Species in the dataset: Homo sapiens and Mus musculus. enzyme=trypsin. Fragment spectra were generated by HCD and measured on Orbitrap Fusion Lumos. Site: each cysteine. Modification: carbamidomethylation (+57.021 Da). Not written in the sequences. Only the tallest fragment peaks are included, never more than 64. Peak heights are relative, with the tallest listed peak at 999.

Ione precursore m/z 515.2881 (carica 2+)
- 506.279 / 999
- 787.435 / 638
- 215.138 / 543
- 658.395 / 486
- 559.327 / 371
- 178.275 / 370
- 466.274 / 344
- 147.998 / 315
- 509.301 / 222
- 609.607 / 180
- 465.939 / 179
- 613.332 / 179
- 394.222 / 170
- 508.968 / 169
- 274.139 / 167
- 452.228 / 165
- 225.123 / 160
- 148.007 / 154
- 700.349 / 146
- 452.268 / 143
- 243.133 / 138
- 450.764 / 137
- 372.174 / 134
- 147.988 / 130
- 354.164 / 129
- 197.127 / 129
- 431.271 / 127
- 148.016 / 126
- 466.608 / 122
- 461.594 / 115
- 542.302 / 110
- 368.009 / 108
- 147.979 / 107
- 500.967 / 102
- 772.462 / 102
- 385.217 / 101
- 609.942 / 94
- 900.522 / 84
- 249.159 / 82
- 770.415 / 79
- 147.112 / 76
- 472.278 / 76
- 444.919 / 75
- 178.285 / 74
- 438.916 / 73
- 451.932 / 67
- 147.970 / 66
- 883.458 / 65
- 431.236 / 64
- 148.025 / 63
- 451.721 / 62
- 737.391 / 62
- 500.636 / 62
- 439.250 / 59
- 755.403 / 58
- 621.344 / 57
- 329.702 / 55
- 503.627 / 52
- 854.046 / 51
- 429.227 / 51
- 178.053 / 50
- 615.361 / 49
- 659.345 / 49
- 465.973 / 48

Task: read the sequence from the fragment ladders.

Given a precursor m/z of 515.2881 and a charge of 2+, the neutral mass equals 1028.562 Da.

y series read C-terminus first; origin at water plus a proton (19.018):
y1 147.112: +128.094 = K
y3 431.271: +284.159 = a gap that fits Q + R (order open)
y4 559.327: +128.056 = Q
y5 658.395: +99.068 = V
y6 787.435: +129.040 = E
y7 900.522: +113.087 = L/I
What is left from the last y ion to MH+: 129.05 = E

From a start of one proton (1.007), the b ions read from the N-terminal end:
b2 243.133: +242.126 = a gap that fits E + L/I, or K + N (order open)
b3 372.174: +129.041 = E
b 755.403: +383.229 = an unassigned stretch
b 883.458: +128.055 = Q
(MH+ - H2O) less the final b ion: 128.10 = K

The complement of y 431.271 lies 156.10 from b 755.403: R

The match is ELEVQRQK (calculated mass 1028.561 Da). Telling L from I takes more than these masses.

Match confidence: very strong
Fragment assignments:
m/z 147.112: y1+
m/z 431.271: y3+
m/z 559.327: y4+
m/z 658.395: y5+
m/z 329.702: y5++
m/z 787.435: y6+
m/z 394.222: y6++
m/z 900.522: y7+
m/z 450.764: y7++
m/z 243.133: b2+
m/z 372.174: b3+
m/z 755.403: b6+
m/z 883.458: b7+
m/z 542.302: y4-NH3+
m/z 770.415: y6-NH3+
m/z 385.217: y6-H2O++
m/z 225.123: b2-H2O+
m/z 354.164: b3-H2O+
m/z 737.391: b6-H2O+
m/z 215.138: a2+
m/z 506.279: p-H2O++